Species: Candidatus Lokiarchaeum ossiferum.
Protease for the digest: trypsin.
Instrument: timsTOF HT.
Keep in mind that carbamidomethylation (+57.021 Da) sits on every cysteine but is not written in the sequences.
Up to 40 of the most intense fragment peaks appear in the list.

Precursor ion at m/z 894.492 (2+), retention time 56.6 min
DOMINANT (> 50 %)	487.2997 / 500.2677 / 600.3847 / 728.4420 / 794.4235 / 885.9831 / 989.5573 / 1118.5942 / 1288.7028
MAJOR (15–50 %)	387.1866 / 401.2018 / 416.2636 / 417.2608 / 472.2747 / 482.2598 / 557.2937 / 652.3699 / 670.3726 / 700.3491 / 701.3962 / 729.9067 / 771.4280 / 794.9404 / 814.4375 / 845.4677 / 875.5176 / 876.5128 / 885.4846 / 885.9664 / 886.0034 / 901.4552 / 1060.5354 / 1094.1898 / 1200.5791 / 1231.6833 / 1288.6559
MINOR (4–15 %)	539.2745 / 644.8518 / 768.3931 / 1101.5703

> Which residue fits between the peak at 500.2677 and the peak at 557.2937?
Measured gap 57.0260 versus residue mass 57.0215: a match to glycine (G).

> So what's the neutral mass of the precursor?
First m/z − 1.00728, then × 2: 1786.969 Da.

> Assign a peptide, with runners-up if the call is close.
VTEGLGLENFQIALQR - 99%

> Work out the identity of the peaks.
y3	416.2636
y4	487.2997
y5	600.3847
y6	728.4420
y7	875.5176
y8	989.5573
y9	1118.5942
y10	1231.6833
y11	1288.7028
y11²⁺	644.8518
y12²⁺	701.3962
y13²⁺	729.9067
y14²⁺	794.4235
b4	387.1866
b5	500.2677
b6	557.2937
b7	670.3726
b10	1060.5354
y9-NH3	1101.5703
b5-H2O	482.2598
b6-H2O	539.2745
b7-H2O	652.3699
a5	472.2747
precursor-H2O²⁺	885.4846
precursor-NH3²⁺	885.9664
internal TEGL	401.2018

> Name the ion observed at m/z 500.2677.
Assignment for m/z 500.2677: b5, i.e. the first 5 residues (VTEGL), charge 1+.

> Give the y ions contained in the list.
y3, y4, y5, y6, y7, y8, y9, y10, y11, y12, y13 and y14.

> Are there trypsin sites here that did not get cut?
None.